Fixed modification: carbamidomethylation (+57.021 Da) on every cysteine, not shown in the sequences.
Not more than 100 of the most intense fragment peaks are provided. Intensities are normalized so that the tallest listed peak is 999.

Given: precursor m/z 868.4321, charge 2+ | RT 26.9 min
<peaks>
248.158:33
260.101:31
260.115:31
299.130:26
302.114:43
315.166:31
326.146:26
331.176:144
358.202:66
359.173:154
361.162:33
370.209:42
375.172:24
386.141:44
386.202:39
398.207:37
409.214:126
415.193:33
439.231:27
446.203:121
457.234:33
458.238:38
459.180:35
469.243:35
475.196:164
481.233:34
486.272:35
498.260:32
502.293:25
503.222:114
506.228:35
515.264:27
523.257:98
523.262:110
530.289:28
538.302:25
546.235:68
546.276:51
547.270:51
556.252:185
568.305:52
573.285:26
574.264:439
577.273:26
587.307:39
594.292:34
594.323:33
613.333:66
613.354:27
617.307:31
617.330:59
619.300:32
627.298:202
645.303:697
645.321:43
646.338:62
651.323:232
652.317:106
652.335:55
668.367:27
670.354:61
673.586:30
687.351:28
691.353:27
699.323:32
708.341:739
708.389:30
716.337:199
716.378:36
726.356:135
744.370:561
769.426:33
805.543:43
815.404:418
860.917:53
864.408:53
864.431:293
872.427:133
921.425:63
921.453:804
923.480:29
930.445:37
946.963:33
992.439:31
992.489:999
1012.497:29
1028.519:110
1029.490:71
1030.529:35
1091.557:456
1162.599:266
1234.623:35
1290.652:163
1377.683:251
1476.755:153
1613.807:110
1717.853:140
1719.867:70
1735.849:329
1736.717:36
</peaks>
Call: GAMVSGAAVAGGVGGANYAR (confidence 0.99)
PTMs: none
Molecular formula: C72H118N24O24S
Monoisotopic mass: 1734.8472 Da
Precursor mass error: +1.4 ppm
Share of listed intensity explained: 72%
Bonds covered: 14 of 19
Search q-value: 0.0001
From protein: Killing protein CdzD (cdzD, A0A0H3J1I9)
Residues: 19-38
Ions assigned:
- internal VSGA, 315.166
- b4, 359.173
- internal MVSG, 375.172
- y3, 409.214
- b5, 446.203
- b6, 503.222
- y4, 523.262
- y12++, 546.276
- b7-H2O, 556.252
- y13-NH3++, 573.285
- b7, 574.264
- y5-NH3, 577.273
- y5, 594.292
- a8, 617.307
- b8-H2O, 627.298
- b8, 645.303
- y6, 651.323
- y7, 708.341
- a9, 716.378
- b9-H2O, 726.356
- b9, 744.370
- b10, 815.404
- y9, 864.431
- b11, 872.427
- y10, 921.453
- y11, 992.489
- b13, 1028.519
- y12, 1091.557
- y13, 1162.599
- y15, 1290.652
- y16, 1377.683
- y17, 1476.755
- precursor, 1735.849

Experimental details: Sample species: Caulobacter vibrioides NA1000. Caulobacter vibrioides strains with mutated or truncated PcoB (outer membrane copper transporter) and PcoA were compared by proteomics of periplasmic/outer membrane fractions. The study asks how the PcoB N-terminal domain affects PcoA and PcoB abundance and stability. Sample details: strain: NA1000; medium: PYE. enzyme=trypsin. Acquired on timsTOF Pro.